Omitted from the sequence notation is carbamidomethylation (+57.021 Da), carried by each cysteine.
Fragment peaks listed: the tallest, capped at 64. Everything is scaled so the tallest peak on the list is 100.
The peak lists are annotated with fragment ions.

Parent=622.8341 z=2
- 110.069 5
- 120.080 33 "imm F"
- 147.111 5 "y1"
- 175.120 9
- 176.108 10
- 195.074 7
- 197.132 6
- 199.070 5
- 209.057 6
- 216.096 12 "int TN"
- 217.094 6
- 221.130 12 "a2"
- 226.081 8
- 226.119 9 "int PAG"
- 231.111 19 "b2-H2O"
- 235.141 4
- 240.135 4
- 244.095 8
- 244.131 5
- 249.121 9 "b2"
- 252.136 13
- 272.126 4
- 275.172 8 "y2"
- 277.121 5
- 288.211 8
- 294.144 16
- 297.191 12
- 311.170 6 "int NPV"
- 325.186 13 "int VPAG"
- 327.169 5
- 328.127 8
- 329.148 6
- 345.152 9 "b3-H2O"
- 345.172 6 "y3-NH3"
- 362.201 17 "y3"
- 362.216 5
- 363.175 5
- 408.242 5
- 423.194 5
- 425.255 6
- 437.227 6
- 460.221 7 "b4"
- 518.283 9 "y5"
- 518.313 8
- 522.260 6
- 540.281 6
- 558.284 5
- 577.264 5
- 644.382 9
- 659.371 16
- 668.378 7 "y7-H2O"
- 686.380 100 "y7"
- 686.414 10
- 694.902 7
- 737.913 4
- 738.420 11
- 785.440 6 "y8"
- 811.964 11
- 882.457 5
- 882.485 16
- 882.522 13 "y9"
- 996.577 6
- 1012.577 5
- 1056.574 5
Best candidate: FTNPVPAGVSQK
Estimated probability: 0.99
Modified residues: none; Error: -2.0 ppm; Intensity explained: 48%; Bond coverage: 8 of 11; Protein: Insulin-like peptide INSL6 (Insl6, Q9QY05); Observed mass: 1243.654 Da

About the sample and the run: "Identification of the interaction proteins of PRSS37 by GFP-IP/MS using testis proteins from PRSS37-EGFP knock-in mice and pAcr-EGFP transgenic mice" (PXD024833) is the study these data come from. The sample was prepared from Mus musculus. Recorded for this sample: material: testis; genotype: PRSS37-EGFP knock-in heterozygous; extract: anti-GFP immunoprecipitation. Enzyme: trypsin. The instrument in this experiment was TripleTOF 5600.